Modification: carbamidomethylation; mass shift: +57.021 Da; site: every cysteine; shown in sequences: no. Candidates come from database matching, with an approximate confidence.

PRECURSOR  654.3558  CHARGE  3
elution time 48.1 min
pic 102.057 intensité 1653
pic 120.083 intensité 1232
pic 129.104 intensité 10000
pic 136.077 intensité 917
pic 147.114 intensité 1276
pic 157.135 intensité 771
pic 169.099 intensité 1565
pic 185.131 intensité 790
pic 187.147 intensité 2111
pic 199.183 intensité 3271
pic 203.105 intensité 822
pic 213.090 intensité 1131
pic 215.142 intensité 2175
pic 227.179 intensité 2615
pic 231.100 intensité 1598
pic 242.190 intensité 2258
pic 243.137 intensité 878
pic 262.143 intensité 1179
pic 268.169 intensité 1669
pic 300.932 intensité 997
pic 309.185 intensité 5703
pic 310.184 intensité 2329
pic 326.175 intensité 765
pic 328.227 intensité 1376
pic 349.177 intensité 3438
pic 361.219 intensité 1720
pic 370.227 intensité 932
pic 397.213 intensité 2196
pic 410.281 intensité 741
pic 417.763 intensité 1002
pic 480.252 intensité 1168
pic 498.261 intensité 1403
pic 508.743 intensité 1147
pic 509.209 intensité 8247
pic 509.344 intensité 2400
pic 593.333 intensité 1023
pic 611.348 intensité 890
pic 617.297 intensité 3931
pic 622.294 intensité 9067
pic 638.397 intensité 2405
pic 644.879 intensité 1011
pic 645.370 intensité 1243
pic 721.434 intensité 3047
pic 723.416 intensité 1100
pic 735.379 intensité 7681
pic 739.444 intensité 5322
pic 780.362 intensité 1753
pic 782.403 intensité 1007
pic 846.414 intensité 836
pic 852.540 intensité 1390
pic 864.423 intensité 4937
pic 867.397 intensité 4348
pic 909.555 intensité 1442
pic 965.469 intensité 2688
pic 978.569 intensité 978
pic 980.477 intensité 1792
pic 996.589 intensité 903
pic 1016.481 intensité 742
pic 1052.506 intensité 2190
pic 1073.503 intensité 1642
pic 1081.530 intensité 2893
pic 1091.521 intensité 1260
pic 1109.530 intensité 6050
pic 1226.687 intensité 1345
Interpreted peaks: 147.114 y1 | 262.143 y2 | 349.177 y3 | 509.209 y4 | 622.294 y5 | 735.379 y6 | 864.423 y7 | 965.469 y8 | 1052.506 y9 | 1109.530 y10 | 242.190 b2 | 410.281 b4 | 638.397 b6 | 739.444 b7 | 370.227 b7^2+ | 909.555 b9 | 996.589 b10 | 1226.687 b12 | 129.104 y1-18 | 846.414 y7-18 | 1091.521 y10-18 | 721.434 b7-18 | 361.219 b7-18^2+ | 417.763 b8-18^2+ | 978.569 b10-18 | 169.099 internal PA | 187.147 internal TL-28 | 199.183 internal II-28 | 203.105 internal ET-28 | 213.090 internal ET-18 | 215.142 internal TL | 227.179 internal II | 231.100 internal ET | 243.137 internal EI | 268.169 internal PAV | 397.213 internal PAVE | 498.261 internal PAVET | 611.348 internal PAVETL | 102.057 imm(E)
Proposed sequence: KLPAVETLGSTEIICSDK (confidence 99%)
Elemental formula: C84H145N21O30S | Monoisotopic mass: 1960.0187 Da | Precursor mass error: +13.7 ppm | Explained intensity: 71% | Bond coverage: 14 of 17 | Neutral mass: 1960.046 Da

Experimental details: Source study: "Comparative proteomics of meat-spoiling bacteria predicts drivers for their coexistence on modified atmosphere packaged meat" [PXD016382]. Sample details: material: bacterial cells; medium: meat simulation medium; time: exponential growth phase. The proteins were cleaved with trypsin. Setup: Q Exactive HF-X, HCD.